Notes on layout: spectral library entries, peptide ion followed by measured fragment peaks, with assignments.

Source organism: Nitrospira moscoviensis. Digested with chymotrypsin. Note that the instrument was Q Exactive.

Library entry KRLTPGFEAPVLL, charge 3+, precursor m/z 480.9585
102.056 12 immonium E
115.087 10
120.081 48 immonium F
129.103 26
132.102 100 y1
136.076 16
151.073 32
155.082 16 int. PG
169.098 10 int. AP
169.134 51 int. PV-CO
188.071 10
197.129 26 int. PV
205.098 15 int. GF
211.094 50
245.186 35 y2
249.160 23
277.119 6 int. FE
293.136 63
302.150 10 int. PGF
348.155 5 int. FEA
386.746 9
400.743 8 b7^2
431.193 11 int. PGFE
449.272 5
465.264 19 b8^2
486.787 5
491.779 9 b9-H2O^2
499.342 6
500.783 46 b9^2
502.229 13 int. PGFEA
513.791 14
549.310 16 b10^2
596.389 9 b5
800.479 8 b7
901.524 5 a8
929.521 20 b8
972.566 15 a9
1000.559 37 b9
1168.695 8
1196.684 5 b11
Est. probability: 99%

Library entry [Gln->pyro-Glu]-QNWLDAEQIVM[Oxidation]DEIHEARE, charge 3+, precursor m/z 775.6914
160.096 23
187.071 18 int. DA
187.087 33
188.071 33
191.118 19
201.087 18 int. AE
201.124 17 int. LD-CO
205.098 24
212.103 16
214.155 17
219.113 18
229.118 18 int. LD
240.098 29 int. EQ-H2O
258.109 41 int. EQ
285.157 32
311.136 38 int. AEQ-H2O
313.151 52
316.115 28 int. DAE
329.147 62 int. AEQ
367.141 22
375.200 51 y3
384.167 77 a3
394.152 38 b3-H2O
395.135 33 b3-NH3
412.163 100 b3
412.220 28
444.173 31 int. DAEQ
480.224 18
504.244 37 y4
525.240 17 b4
557.256 18
641.301 63 y5
754.384 24 y6
883.428 33 y7
998.454 40 y8
1081.492 50 b9
1145.496 32 y9
1180.565 59 b10
1244.556 32 y10
1293.657 20
Est. probability: 99%

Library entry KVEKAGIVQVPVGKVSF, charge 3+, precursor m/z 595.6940
129.103 100
136.076 12
159.092 19
166.087 17 y1
169.134 66
171.113 14
183.150 15
186.124 63
197.129 43
200.140 15
228.135 29
253.119 16 y2
254.150 15 int. PVG
267.182 16
285.193 26 int. VGK
295.177 11
314.135 11
341.220 12 int. IVQ
349.734 12
357.214 12 b3
367.217 50 y7^2
382.246 67 int. PVGK
384.261 12 int. VGKV
399.268 24
421.777 12
448.252 16
463.302 57
481.317 66 int. PVGKV
537.305 42 y5
568.345 23 int. PVGKVS
636.372 17 y6
637.343 24
649.331 26
724.401 13
726.452 18 b7
733.426 80 y7
735.423 11
825.516 24 b8
837.486 19
953.580 20 b9
Est. probability: 99%

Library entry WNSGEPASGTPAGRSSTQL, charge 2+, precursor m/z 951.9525
132.080 6
141.102 6 int. PA-CO
159.092 53 immonium W
169.097 10 int. PA
170.060 9
202.082 9 int. NS
214.098 16
227.104 4 int. EP
230.114 6 int. TQ
242.150 4 y2-H2O
243.135 5 y2-NH3
256.131 4 int. PAS
259.103 4 int. NSG
274.104 6 int. SGE
284.104 33 b2-NH3
301.130 25 b2
371.133 4 b3-NH3
388.150 12
396.189 8
414.202 4 int. PASGT
428.156 4 b4-NH3
511.196 5
512.185 4
529.204 9
556.217 4 b5-H2O
557.203 13 b5-NH3
574.227 7 b5
748.394 13 y7
899.454 5 y9-NH3
916.485 59 y9
1017.533 5 y10
1074.552 21 y11
1161.590 22 y12
1232.630 8 y13
1311.673 8 y14-H2O
1312.655 7 y14-NH3
1329.359 6
1329.678 100 y14
1515.738 9 y16
1602.780 11 y17
Est. probability: 99%